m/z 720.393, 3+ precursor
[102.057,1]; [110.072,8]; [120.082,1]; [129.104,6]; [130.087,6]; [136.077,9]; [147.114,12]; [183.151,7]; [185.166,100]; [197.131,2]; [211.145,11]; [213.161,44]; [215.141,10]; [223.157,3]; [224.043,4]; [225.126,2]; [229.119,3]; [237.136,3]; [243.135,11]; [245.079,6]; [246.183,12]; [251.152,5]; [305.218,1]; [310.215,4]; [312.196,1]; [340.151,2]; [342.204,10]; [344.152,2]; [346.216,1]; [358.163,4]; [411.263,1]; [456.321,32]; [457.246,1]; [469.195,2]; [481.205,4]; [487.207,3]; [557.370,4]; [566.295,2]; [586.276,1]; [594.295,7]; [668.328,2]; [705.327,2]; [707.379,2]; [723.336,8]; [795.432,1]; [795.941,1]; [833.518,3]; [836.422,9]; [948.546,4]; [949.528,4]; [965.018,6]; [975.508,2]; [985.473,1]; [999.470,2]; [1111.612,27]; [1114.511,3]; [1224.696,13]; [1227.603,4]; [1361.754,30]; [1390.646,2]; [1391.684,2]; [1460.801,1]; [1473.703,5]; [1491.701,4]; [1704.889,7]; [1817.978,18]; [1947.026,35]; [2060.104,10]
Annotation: 102.06 imm. E, 110.07 imm. H, 129.10 y1-H2O, 130.09 y1-NH3, 136.08 imm. Y, 147.11 y1, 183.15 int(PL-CO), 185.17 a2, 211.15 int(PL), 213.16 b2, 215.14 int(LE-CO), 223.16 int(HI-CO), 225.13 int(LE-H2O), 229.12 int(LD), 237.14 int(VH), 243.14 int(LE), 245.08 int(DE), 246.18 y2, 251.15 int(HI), 310.22 int(PLV), 312.20 int(TPL), 340.15 int(ELD-H2O), 342.20 b3, 358.16 int(ELD), 411.26 int(TPLV), 456.32 y4, 481.21 int(DEVH), 487.21 int(ELDE), 557.37 y5, 795.43 y13++, 833.52 y7, 948.55 y8, 965.02 y16-H2O++, 1111.61 y9, 1224.70 y10, 1361.75 y11, 1704.89 y14, 1817.98 y15, 1947.03 y16, 2060.10 y17
Candidate sequences: {"VLELDEVHIYDLYTPLVK": 0.99}
Molecular formula: C102H159N21O30 | Calculated monoisotopic mass: 2158.1562 Da | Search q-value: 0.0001 | Protein's organism: Bacillus subtilis | Residues the ladder does not order: E6-V7, L12-Y13, P15-L16

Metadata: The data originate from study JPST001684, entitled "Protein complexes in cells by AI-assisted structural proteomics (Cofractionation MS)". Sample organism: Bacillus subtilis subsp. subtilis str. 168. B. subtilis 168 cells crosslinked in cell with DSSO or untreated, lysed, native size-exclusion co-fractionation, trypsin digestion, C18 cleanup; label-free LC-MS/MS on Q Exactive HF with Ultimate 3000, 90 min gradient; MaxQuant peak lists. The sample: strain: 168. Digestion was done with trypsin.